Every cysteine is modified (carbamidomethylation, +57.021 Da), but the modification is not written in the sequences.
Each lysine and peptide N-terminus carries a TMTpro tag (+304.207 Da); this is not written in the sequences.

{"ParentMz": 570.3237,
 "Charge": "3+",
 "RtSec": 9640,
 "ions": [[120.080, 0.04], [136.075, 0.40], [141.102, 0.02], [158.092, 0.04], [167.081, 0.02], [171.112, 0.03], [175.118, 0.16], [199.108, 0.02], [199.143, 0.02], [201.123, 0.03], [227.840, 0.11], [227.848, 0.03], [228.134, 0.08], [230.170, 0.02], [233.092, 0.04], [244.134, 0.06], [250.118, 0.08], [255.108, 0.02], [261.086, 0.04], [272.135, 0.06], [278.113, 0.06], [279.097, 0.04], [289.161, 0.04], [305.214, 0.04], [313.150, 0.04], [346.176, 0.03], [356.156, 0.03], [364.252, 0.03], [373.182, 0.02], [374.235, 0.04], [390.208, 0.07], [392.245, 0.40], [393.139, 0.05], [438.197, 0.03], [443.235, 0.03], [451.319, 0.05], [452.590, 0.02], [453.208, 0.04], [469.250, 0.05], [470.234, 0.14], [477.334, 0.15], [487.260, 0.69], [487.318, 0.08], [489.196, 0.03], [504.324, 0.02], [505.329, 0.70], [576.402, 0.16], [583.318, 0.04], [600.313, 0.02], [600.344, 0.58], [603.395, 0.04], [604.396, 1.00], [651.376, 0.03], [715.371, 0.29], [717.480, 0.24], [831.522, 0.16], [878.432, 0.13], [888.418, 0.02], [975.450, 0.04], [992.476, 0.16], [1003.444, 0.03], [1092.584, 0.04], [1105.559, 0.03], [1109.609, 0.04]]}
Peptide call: SLVINYDLPTNR
Probability correct: 99%
Error: +0.7 ppm
Bond coverage: 11 of 11
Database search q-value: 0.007
Precursor neutral mass: 1707.949 Da
Cleavage: one end was not made by the enzyme
Order taken from the database: none
Marked peaks:
mz,ion
136.075,immonium Y
158.092,y1-NH3
171.112,internal PT-CO
175.118,y1
199.108,internal PT
228.134,internal IN
244.134,y4++
250.118,internal NY-CO
272.135,y2-NH3
278.113,internal NY
279.097,internal YD
289.161,y2
305.214,tag ion
313.150,internal PTN
364.252,a1
373.182,y3-NH3
390.208,y3
392.245,b1
393.139,internal NYD
469.250,y4-H2O
470.234,y4-NH3
477.334,a2
487.260,y4
487.318,b2-H2O
505.329,b2
576.402,a3
583.318,y5-NH3
600.344,y5
604.396,b3
715.371,y6
717.480,b4
831.522,b5
878.432,y7
975.450,y8-NH3
992.476,y8
1092.584,b7-NH3
1105.559,y9
1109.609,b7

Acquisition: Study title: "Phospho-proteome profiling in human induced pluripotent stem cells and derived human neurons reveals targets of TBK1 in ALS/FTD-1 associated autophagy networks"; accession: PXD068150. The sample is from Homo sapiens. Protein cleavage by trypsin. MS2 fragmentation method: HCD.